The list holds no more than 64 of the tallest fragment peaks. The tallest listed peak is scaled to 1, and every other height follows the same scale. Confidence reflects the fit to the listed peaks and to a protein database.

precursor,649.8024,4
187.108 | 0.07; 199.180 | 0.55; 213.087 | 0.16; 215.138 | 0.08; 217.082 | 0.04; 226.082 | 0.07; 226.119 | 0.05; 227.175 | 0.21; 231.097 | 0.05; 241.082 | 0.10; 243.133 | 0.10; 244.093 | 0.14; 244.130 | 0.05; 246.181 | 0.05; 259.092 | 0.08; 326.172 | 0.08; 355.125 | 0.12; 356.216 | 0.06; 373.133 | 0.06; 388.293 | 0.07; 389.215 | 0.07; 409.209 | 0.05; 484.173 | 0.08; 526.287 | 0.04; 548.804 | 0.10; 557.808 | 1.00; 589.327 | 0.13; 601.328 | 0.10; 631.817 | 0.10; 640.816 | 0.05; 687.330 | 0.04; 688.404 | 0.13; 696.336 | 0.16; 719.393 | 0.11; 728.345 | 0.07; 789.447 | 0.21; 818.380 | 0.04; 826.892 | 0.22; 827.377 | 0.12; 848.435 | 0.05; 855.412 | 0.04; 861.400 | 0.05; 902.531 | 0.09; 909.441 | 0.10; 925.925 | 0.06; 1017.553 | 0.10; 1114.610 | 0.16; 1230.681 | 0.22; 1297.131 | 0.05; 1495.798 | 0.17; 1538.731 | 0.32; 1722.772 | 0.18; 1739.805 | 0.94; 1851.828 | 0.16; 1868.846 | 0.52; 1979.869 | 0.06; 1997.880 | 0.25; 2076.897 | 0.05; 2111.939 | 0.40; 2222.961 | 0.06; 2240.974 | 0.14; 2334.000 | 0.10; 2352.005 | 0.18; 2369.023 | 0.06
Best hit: LLEENEESNFEREEESEDKIK
Confidence: firm
Close rivals: none
Mods: none; Chemical formula: C108H170N28O46; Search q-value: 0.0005; From protein: Tropomyosin (NEMVEDRAFT_v1g184098, A7S0C0); Residues: 166-186; Measured neutral mass: 2595.180 Da; Residues the ladder does not order: R12-E14, S16-D18, K19-K21
What each peak is: 388.293 y3, 719.393 y6, 848.435 y7, 631.817 y10²⁺, 696.336 y11²⁺, 1538.731 y12, 826.892 y13²⁺, 1739.805 y14, 1868.846 y15, 1997.880 y16, 2111.939 y17, 2240.974 y18, 227.175 b2, 356.216 b3, 728.345 b6, 687.330 y11-H2O²⁺, 818.380 y13-NH3²⁺, 1722.772 y14-NH3, 861.400 y14-H2O²⁺, 1851.828 y15-NH3, 925.925 y15-H2O²⁺, 1979.869 y16-H2O, 2222.961 y18-H2O, 2352.005 y19-H2O, 199.180 a2, 215.138 internal-LE-CO, 217.082 internal-ES, 226.082 internal-EN-H2O, 231.097 internal-EE-CO, 241.082 internal-EE-H2O, 243.133 internal-LE, 244.093 internal-EN, 244.130 internal-DK, 259.092 internal-EE, 355.125 internal-EEN-H2O, 373.133 internal-EEN

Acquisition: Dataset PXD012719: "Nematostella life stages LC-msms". organism=Nematostella vectensis. Proteolysis: trypsin. Instrument used: Q Exactive. Processing: isotope clusters collapsed and converted to charge 1; other peaks left as measured.